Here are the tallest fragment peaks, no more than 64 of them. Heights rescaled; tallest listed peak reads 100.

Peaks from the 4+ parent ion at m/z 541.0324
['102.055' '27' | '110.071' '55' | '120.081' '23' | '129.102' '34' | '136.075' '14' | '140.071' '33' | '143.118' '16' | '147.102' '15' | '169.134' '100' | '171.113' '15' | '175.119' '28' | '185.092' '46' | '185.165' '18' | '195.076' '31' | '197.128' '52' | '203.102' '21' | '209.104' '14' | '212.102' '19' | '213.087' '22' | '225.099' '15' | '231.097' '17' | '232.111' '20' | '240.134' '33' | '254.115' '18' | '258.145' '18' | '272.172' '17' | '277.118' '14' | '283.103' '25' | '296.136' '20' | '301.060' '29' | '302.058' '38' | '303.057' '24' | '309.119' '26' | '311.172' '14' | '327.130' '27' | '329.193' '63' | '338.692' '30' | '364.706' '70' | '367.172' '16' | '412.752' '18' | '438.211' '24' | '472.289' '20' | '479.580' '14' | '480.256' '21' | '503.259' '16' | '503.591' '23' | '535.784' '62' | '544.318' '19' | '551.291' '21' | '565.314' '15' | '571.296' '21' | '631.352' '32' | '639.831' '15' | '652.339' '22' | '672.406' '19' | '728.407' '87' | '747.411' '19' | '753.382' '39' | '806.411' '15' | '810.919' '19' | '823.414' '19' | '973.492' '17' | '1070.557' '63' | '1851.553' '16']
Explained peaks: a_1 at 102.055, H immonium at 110.071, y_1 at 175.119, a_2 at 203.102, b_2-H2O at 213.087, b_2 at 231.097, int. ASH at 296.136, int. NPV at 311.172, b_3-H2O at 327.130, y_3 at 329.193, y_7(2+) at 364.706, int. AASH at 367.172, y_15(3+) at 479.580, y_16(3+) at 503.259, y_16(3+)+i at 503.591, y_11(2+) at 535.784, y_5 at 544.318, y_12(2+) at 571.296, y_6 at 631.352, y_13(2+) at 639.831, y_7 at 728.407, y_17(2+) at 810.919, y_11 at 1070.557
Top candidate: ETNPVLAASHAPSSAPSSKPGR
Confidence: 0.99
Could also be: -
Formula: C91H149N29O32
Mass error: +3.8 ppm
Matched intensity: 42%
Bonds covered: 12 of 21
Species: Chlamydomonas reinhardtii
Residues the ladder does not order: E1-T2, N3-V5, A8-S9, P12-A15, S18-K19, P20-G21

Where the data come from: The specimen is from Chlamydomonas reinhardtii. Experimental condition: strain: 21gr (CC-1690, mt+); genotype: wild type; material: cilia. Peptides were generated by digestion with trypsin. The measurements used Q Exactive HF as the mass spectrometer and HCD for fragmentation.